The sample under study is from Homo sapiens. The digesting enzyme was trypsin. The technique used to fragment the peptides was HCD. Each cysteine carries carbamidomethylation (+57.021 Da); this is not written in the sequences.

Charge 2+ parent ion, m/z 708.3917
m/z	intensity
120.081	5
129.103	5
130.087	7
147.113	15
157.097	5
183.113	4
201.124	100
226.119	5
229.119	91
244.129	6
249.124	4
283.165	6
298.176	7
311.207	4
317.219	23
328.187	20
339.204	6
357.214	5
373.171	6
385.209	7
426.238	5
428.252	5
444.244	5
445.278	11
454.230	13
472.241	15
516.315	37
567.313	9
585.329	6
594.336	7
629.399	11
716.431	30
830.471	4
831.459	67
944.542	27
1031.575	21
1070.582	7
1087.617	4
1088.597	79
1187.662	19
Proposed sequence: DIVGSLN[Deamidated]SIAQGLK (confident, 99%)
Mods: deamidation on N7 | Chemical formula: C61H106N16O22 | Precursor error: +1.5 ppm | Protein: Leucine-rich repeat-containing protein 31 (LRRC31, Q6UY01) | Residues: 238-251 | Neutral mass: 1414.769 Da
Explained peaks:
| m/z | ion |
|---|---|
| 201.124 | a2 |
| 229.119 | b2 |
| 1088.597 | y11 |
| 831.459 | y8 |
| 516.315 | y5 |
| 716.431 | y7 |
| 944.542 | y9 |
| 317.219 | y3 |
| 1031.575 | y10 |
| 328.187 | b3 |
| 1187.662 | y12 |
| 472.241 | b5 |
| 147.113 | y1 |
| 454.230 | b5-H2O |
| 445.278 | y4 |
| 629.399 | y6 |
| 567.313 | b6-H2O |
| 1070.582 | y11-H2O |
| 594.336 | y12 2+ |
| 385.209 | b4 |
| 130.087 | y1-NH3 |
| 585.329 | b6 |
| 244.129 | VGS internal |
| 373.171 | GSLN[Deamidated] internal |
| 129.103 | y1-H2O |
| 357.214 | a4 |
| 226.119 | VGS-H2O internal |
| 444.244 | a5 |
| 428.252 | y4-NH3 |
| 157.097 | VG internal |